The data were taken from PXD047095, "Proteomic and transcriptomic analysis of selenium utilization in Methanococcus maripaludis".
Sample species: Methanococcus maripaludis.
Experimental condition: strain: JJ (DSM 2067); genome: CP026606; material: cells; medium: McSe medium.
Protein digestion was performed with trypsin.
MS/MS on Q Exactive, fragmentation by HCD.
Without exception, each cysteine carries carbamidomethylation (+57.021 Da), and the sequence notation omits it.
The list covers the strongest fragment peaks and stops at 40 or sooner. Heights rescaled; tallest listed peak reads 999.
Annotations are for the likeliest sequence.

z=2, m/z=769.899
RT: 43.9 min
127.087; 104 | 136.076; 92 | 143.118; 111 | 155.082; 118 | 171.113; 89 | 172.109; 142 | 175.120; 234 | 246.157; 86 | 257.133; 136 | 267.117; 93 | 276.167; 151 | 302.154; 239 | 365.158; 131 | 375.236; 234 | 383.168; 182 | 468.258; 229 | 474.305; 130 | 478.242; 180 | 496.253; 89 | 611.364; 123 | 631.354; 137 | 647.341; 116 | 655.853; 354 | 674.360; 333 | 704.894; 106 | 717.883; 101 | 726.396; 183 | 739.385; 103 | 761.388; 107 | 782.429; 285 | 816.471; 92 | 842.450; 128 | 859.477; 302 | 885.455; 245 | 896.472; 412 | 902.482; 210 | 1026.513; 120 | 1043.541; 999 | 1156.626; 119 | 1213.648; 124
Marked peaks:
* 1043.541 = y9
* 896.472 = y8
* 655.853 = y12 2+
* 782.429 = y7
* 175.120 = y1
* 375.236 = y3
* 468.258 = a7
* 383.168 = b6
* 478.242 = b7-H2O
* 276.167 = y2
* 365.158 = b6-H2O
* 474.305 = y4
* 1213.648 = y11
* 611.364 = y5
* 1026.513 = y9-NH3
* 1156.626 = y10
* 155.082 = internal GP
* 647.341 = y12-NH3 2+
* 143.118 = internal GI-CO
* 761.388 = parent-NH3 2+
* 127.087 = internal GP-CO
* 171.113 = internal GI
* 496.253 = b7
Likeliest peptide: GGGGPGIFNGNHVVTR
Conf.: very strong
Alternatives: none
Modified residues: none
Elemental formula: C66H103N23O20
Share of listed intensity explained: 63%
Neutral mass: 1537.783 Da
Termini: one end was not made by the enzyme
Residues the ladder does not order: G10-N11